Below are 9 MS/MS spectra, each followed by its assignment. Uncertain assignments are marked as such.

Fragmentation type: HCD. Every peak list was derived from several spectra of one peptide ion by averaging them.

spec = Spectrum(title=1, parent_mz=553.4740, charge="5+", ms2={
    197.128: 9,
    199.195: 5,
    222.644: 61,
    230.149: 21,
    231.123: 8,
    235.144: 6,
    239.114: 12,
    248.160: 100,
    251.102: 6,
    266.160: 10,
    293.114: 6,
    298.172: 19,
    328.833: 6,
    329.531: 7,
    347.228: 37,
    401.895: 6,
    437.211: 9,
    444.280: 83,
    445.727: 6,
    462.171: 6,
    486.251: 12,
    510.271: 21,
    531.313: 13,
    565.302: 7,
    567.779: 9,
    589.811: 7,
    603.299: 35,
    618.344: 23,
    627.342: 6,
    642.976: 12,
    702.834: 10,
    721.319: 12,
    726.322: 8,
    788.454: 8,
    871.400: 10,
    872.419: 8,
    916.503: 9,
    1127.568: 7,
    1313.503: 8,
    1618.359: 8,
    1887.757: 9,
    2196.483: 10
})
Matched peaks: 248.160: y2 +TK, 347.228: y3 +V, 444.280: y4 +P, 222.644: y4++, 531.313: y5 +S, 266.160: y5++, 618.344: y6 +S, 788.454: y8 +GL, 916.503: y9 +Q, 872.419: b7, 486.251: b8++ +V, 567.779: b9++ +Y, 603.299: b10++ +A, 230.149: y2-H2O, 726.322: b6-H2O, 197.128: PV internal, 293.114: YE internal, 298.172: PVT internal
First choice: ADYEKHKVYAC(cam)EVTH(ox)QGLSSPVTK [0.90]
Theoretical neutral mass: 2762.3334 Da; Residues whose order the peaks leave open: A1-K7, C11-H15, G17-L18, T23-K24

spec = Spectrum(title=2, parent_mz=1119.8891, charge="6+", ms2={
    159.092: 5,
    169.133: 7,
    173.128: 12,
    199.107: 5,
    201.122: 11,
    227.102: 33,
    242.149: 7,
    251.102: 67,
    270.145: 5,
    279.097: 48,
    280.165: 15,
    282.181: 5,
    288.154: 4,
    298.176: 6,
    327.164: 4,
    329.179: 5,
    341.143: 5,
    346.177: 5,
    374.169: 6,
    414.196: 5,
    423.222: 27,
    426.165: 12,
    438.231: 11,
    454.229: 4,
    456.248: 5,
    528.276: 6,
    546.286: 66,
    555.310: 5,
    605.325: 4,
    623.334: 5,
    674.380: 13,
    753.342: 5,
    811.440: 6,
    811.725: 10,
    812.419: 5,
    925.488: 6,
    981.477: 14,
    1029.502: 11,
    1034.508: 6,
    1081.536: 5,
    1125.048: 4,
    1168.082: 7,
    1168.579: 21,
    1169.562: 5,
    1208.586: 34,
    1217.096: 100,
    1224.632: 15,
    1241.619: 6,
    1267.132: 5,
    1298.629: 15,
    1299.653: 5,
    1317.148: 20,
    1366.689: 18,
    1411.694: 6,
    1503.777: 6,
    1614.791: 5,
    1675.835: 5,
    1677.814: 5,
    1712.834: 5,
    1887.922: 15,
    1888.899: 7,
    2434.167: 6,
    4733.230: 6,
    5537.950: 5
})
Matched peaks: 546.286: y5, 674.380: y6 +K, 811.440: y7 +H, 925.488: y8 +N, 1298.629: y11 +C(cam)NV, 1411.694: y12 +I, 1675.835: y14 +TY, 981.477: y17++ +GTQ, 1081.536: y19++ +SL, 1125.048: y20++ +S, 1168.579: y21++ +S, 1217.096: y22++ +P, 811.725: y22+++, 1317.148: y24++ +TV, 1366.689: y25++ +V, 279.097: b2 +DY, 426.165: b3 +F, 528.276: y5-H2O, 329.179: y6-NH3++, 1887.922: y16-NH3, 1029.502: y18-NH3++, 1208.586: y22-NH3++, 251.102: a2, 173.128: VT-CO internal, 199.107: PE-CO internal, 201.122: VT internal, 227.102: PE internal, 242.149: LQ internal, 270.145: TVS-H2O internal, 280.165: PVT-H2O internal, 288.154: TVS internal, 298.176: PVT internal, 346.177: TFP internal, 374.169: FPE internal, 423.222: PEPV internal, 623.334: PEPVTV internal, 159.092: immonium W, 1299.653: y11 isotope, 1888.899: y16-NH3 isotope
First choice: DYFPEPVTVSWN(deam)SGALTSGVHTFPAVLQSSGLYSLSSVVTVPSSSLGTQTYIC(cam)NVNHKPSNTK [0.45]; DYFPEPVTVSWNSGALTSGVHTFPAVLQ(deam)SSGLYSLSSVVTVPSSSLGTQTYIC(cam)NVNHKPSNTK [0.45]

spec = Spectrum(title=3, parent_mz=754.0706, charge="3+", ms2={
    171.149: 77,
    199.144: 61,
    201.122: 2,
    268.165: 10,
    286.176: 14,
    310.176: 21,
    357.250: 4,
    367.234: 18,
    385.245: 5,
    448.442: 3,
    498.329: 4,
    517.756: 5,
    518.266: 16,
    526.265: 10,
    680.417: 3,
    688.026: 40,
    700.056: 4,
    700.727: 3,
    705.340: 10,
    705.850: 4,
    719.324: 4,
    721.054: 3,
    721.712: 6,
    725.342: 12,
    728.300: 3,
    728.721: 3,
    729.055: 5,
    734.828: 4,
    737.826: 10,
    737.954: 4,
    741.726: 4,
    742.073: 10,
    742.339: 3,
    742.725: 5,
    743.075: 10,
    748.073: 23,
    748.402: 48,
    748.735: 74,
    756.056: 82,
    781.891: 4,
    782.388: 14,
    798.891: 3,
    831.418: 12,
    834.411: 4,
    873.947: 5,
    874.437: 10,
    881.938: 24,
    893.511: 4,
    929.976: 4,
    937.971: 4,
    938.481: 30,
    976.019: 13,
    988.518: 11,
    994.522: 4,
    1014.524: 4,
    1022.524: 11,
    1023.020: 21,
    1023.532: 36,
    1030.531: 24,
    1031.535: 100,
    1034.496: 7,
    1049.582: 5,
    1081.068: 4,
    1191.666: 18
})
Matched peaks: 310.176: y2 +YK, 725.342: y11++, 781.891: y12++ +L, 831.418: y13++ +V, 881.938: y14++ +T, 938.481: y15++ +L, 1031.535: y17++ +SV, 688.026: y17+++, 1081.068: y18++ +V, 721.054: y18+++, 199.144: b2 +VV, 286.176: b3 +S, 385.245: b4 +V, 498.329: b5 +L, 1191.666: b11, 976.019: b17++, 526.265: y8-H2O++, 929.976: y15-NH3++, 1022.524: y17-H2O++, 1023.020: y17-NH3++, 268.165: b3-H2O, 367.234: b4-H2O, 171.149: a2, 357.250: a4, 748.073: p-H2O+++, 748.402: p-NH3+++, 201.122: TV internal, 748.735: p-NH3+++ isotope, 1023.532: y17-NH3++ isotope
First choice: VVSVLTVLHQDW(ox)LNGK(ox)EYK [0.95]
Theoretical neutral mass: 2259.1899 Da; Residues whose order the peaks leave open: H9-D11, W12-E17, Y18-K19

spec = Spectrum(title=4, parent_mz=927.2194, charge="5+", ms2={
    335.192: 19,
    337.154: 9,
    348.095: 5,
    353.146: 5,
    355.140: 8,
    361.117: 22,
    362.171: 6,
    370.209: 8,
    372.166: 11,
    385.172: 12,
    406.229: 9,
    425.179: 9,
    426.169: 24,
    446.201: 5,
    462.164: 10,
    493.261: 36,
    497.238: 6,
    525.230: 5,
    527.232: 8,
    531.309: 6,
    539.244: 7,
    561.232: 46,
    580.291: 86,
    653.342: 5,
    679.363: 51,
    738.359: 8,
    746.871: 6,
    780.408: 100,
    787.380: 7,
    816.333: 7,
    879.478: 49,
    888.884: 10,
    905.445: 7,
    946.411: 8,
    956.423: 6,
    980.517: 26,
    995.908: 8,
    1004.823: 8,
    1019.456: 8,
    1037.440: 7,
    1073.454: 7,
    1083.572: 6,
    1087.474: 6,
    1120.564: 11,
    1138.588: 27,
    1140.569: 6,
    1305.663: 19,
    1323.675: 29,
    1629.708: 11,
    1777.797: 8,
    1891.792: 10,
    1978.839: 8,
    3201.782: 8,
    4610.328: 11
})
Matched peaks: 335.192: y3 +STK, 406.229: y4 +A, 493.261: y5 +S, 580.291: y6 +S, 679.363: y7 +V, 780.408: y8 +T, 879.478: y9 +V, 980.517: y10 +T, 1138.588: y12 +GT, 1323.675: y14 +GQ, 446.201: b4, 561.232: b5 +D, 1305.663: y14-H2O, 653.342: y14-H2O++, 746.871: y15-NH3++, 361.117: NMD internal, 362.171: FDV internal, 372.166: WGQ internal, 385.172: PADT internal, 426.169: N(deam)FY internal, 462.164: TNMD internal, 525.230: YFDV internal
First choice: VTNMDPADTATYYC(cam)ARDMIFN(deam)FYFDVWGQGTTVTVSSASTK [0.70]; VTNMDPADTATYYC(cam)AR(cit)DMIFNFYFDVWGQGTTVTVSSASTK [0.15]

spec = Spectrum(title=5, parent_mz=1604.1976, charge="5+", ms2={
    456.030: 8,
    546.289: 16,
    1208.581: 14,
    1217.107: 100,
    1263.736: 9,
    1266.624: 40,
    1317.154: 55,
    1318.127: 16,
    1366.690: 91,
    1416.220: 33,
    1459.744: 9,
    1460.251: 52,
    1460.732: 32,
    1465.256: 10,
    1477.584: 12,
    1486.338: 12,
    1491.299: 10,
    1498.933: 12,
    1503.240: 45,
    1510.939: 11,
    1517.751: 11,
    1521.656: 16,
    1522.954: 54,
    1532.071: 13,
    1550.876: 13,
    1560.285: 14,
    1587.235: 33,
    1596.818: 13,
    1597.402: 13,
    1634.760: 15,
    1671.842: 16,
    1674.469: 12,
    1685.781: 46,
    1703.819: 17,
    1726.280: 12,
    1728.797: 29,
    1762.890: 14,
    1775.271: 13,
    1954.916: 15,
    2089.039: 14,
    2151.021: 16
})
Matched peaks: 546.289: y5, 1217.107: y22++, 1266.624: y23++ +V, 1317.154: y24++ +T, 1366.690: y25++ +V, 1416.220: y26++ +V, 1459.744: y27++ +S, 1503.240: y28++ +S, 1728.797: b17, 1954.916: b19 +PE, 2151.021: b21 +PV, 2089.039: b41++, 1208.581: y22-NH3++
First choice: STSGGTAALGC(cam)LVKDYFPEPVTVSWN(deam)SGALTSGVHTFPAVLQSSGLYSLSSVVTVPSSSLGTQTYIC(cam)NVNHKPSNTK [0.40]; STSGGTAALGC(cam)LVKDYFPEPVTVSWNSGALTSGVHTFPAVLQ(deam)SSGLYSLSSVVTVPSSSLGTQTYIC(cam)NVNHKPSNTK [0.20]

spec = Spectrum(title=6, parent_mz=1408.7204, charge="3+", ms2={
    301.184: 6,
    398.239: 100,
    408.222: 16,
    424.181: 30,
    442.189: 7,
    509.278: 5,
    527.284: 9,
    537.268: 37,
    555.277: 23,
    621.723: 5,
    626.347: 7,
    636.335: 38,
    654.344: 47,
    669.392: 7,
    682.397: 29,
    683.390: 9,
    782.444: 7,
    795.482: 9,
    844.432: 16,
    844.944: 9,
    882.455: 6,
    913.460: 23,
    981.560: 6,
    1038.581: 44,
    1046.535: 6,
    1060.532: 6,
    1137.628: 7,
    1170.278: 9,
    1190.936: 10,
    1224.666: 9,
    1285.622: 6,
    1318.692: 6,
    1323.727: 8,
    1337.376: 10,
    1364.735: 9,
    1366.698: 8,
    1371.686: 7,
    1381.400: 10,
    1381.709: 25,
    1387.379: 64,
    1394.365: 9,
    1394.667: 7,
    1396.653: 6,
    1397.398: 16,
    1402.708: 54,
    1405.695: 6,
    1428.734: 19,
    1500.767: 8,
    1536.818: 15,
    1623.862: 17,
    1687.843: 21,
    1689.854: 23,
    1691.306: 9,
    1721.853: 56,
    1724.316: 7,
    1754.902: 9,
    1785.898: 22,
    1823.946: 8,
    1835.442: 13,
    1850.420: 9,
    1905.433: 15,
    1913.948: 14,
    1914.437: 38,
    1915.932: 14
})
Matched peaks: 301.184: y3 +PGK, 398.239: y4 +P, 682.397: y6 +RQ, 795.482: y7 +I, 981.560: y8 +W, 1038.581: y9 +G, 1137.628: y10 +V, 1224.666: y11 +S, 1428.734: y13 +GM(ox), 1687.843: y16 +STA, 844.432: y16++, 1046.535: y20++, 1721.853: y32++, 1785.898: y33++ +K, 1835.442: y34++ +V, 442.189: b5, 555.277: b6 +L, 654.344: b7 +V, 782.444: b8 +K, 1913.948: b36++, 509.278: y5-NH3, 1364.735: y13-CH4SO, 1536.818: y15-CH4SO, 1623.862: y16-CH4SO, 1823.946: y18-CH4SO, 1285.622: y24-NH3++, 1689.854: y32-CH4SO++, 424.181: b5-H2O, 537.268: b6-H2O, 636.335: b7-H2O, 1905.433: b36-NH3++, 527.284: a6, 626.347: a7, 1387.379: p-CH4SO+++, 1402.708: p-H2O+++, 683.390: y6 isotope, 844.944: y16++ isotope, 1914.437: b36++ isotope
First choice: ESGPALVKPTQTLTLTC(cam)TFSGFSLSTAGM(ox)SVGWIRQPPGK [0.90]
Theoretical neutral mass: 4223.1395 Da; Residues whose order the peaks leave open: E1-A5, P9-S20, G21-L24, S25-A27, G28-M29, R35-Q36, P38-K40

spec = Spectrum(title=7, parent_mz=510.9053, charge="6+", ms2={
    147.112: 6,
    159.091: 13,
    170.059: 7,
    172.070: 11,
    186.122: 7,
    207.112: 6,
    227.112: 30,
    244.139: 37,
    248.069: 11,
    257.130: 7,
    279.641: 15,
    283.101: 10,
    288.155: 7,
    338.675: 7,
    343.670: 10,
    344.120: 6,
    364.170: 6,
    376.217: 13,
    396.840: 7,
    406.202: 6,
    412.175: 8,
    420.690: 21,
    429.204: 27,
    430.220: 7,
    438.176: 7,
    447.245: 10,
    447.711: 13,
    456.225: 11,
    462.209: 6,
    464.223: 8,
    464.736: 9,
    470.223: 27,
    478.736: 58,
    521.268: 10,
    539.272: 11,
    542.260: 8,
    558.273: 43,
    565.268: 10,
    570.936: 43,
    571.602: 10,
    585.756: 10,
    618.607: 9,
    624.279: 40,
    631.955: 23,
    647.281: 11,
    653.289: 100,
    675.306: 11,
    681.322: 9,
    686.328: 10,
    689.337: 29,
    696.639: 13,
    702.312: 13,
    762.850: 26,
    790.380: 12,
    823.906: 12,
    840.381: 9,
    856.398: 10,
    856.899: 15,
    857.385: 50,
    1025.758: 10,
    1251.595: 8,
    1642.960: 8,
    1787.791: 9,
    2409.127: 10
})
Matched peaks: 147.112: y1 +K, 376.217: y3 +TQ, 338.675: y5++ +HY, 790.380: y6 +N, 464.223: y7++ +H, 689.337: y11++, 762.850: y12++ +M(ox), 570.936: y14+++ +SV, 624.279: y15+++ +C(cam), 653.289: y16+++ +S, 702.312: y17+++ +F, 244.139: b2 +SR, 430.220: b3 +W, 558.273: b4 +Q, 279.641: b4++, 686.328: b5 +Q, 343.670: b5++, 429.204: b7++ +GN, 478.736: b8++ +V, 521.268: y4-H2O, 227.112: b2-NH3, 420.690: b7-NH3++, 470.223: b8-NH3++, 172.070: GN internal, 248.069: SC(cam) internal, 159.091: immonium W
First choice: SRWQQGNVFSC(cam)SVM(ox)HEALHNHYTQK [0.98]
Theoretical neutral mass: 3059.3879 Da; Residues whose order the peaks leave open: S1-R2, G6-N7, S12-V13, H15-L18, H21-Y22, T23-Q24

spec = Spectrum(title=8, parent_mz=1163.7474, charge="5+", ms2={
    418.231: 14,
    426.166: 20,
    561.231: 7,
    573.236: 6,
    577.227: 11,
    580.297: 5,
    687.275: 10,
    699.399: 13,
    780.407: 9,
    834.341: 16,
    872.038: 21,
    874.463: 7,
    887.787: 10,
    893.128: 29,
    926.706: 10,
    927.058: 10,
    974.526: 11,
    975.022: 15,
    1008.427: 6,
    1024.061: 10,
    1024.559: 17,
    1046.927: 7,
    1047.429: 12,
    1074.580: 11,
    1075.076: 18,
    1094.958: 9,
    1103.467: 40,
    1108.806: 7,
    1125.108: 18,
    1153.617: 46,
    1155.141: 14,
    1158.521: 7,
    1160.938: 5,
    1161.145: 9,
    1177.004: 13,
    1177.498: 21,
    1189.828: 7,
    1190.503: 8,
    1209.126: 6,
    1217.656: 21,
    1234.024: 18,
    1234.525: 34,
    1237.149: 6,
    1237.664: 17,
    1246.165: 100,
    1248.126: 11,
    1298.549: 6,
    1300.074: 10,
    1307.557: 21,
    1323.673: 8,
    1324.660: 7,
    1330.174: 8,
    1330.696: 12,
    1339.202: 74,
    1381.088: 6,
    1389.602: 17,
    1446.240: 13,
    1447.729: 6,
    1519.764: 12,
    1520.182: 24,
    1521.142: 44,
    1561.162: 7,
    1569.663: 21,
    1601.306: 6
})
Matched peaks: 418.231: y4, 699.399: y7 +PLA, 874.463: y18++, 974.526: y20++ +TV, 1024.061: y21++ +V, 1074.580: y22++ +T, 1125.108: y23++ +T, 1153.617: y24++ +G, 1217.656: y25++ +Q, 1246.165: y26++ +G, 1339.202: y27++ +W, 893.128: y27+++, 1446.240: y29++ +DV, 1519.764: y30++ +F, 1601.306: y31++ +Y, 1323.673: y37+++, 577.227: b5, 1046.927: b18++, 1103.467: b19++ +I, 1177.004: b20++ +F, 1234.024: b21++ +N, 1307.557: b22++ +F, 1569.663: b26++, 1209.126: y25-NH3++, 1237.149: y26-H2O++, 1237.664: y26-NH3++, 1330.174: y27-H2O++, 1330.696: y27-NH3++, 1094.958: b19-NH3++, 1298.549: b22-H2O++, 1561.162: b26-NH3++, 426.166: YFD internal, 573.236: FYFD internal, 975.022: y20++ isotope, 1024.559: y21++ isotope, 1047.429: b18++ isotope, 1075.076: y22++ isotope, 1177.498: b20++ isotope, 1234.525: b21++ isotope
First choice: VTNM(ox)DPADTATYYC(cam)ARDMIFNFYFDVWGQGTTVTVSSASTKGPSVFPLAPSSK [0.50]; VTNMDPADTATYYC(cam)ARDM(ox)IFNFYFDVWGQGTTVTVSSASTKGPSVFPLAPSSK [0.35]

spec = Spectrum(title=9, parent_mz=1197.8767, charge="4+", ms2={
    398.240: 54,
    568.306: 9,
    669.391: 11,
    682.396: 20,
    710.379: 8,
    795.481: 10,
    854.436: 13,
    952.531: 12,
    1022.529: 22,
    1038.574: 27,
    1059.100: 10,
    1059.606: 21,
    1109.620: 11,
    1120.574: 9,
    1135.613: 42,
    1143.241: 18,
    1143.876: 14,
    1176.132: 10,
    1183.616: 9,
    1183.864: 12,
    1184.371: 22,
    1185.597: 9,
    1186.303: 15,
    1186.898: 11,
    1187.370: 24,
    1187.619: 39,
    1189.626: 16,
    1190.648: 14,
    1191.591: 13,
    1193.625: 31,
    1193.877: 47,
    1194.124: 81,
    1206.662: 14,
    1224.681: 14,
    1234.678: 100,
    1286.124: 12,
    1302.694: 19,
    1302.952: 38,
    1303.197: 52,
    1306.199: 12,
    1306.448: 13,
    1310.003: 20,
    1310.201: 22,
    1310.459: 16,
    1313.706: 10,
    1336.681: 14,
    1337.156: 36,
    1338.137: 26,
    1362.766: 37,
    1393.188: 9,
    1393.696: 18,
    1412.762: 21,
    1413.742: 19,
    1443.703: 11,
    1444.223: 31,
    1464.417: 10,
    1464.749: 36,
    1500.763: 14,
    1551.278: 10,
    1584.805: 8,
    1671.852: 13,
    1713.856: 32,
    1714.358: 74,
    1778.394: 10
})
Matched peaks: 398.240: y4, 682.396: y6 +RQ, 795.481: y7 +I, 1038.574: y9 +GW, 1224.681: y11 +SV, 1412.762: y13 +GM, 1584.805: y15 +TA, 1671.852: y16 +S, 1286.124: y24++, 1393.188: y26++ +LT, 1443.703: y27++ +T, 1713.856: y32++, 1185.597: y33+++ +K, 710.379: b6, 854.436: b8 +SG, 1022.529: b10 +PA, 1135.613: b11 +L, 568.306: b11++, 1234.678: b12 +V, 1362.766: b13 +K, 1059.100: b20++, 1109.620: b21++ +T, 1189.626: b22++ +C(cam), 1313.706: b24++ +TF, 1464.417: b41+++, 1206.662: y11-H2O, 1193.625: p-NH3++++, 1059.606: b20++ isotope, 1193.877: p-NH3++++ isotope, 1194.124: p-NH3++++ 2nd isotope, 1393.696: y26++ isotope, 1413.742: y13 isotope, 1444.223: y27++ isotope, 1464.749: b41+++ isotope, 1714.358: y32++ isotope
First choice: Q(pyro)VTLRESGPALVKPTQTLTLTC(cam)TFSGFSLSTAGMSVGWIRQPPGK [0.90]
Theoretical neutral mass: 4787.4779 Da; Residues whose order the peaks leave open: Q1-E6, S7-G8, P9-A10, P14-L18, T23-F24, S25-L29, T31-A32, G33-M34, S35-V36, G37-W38, R40-Q41, P42-K45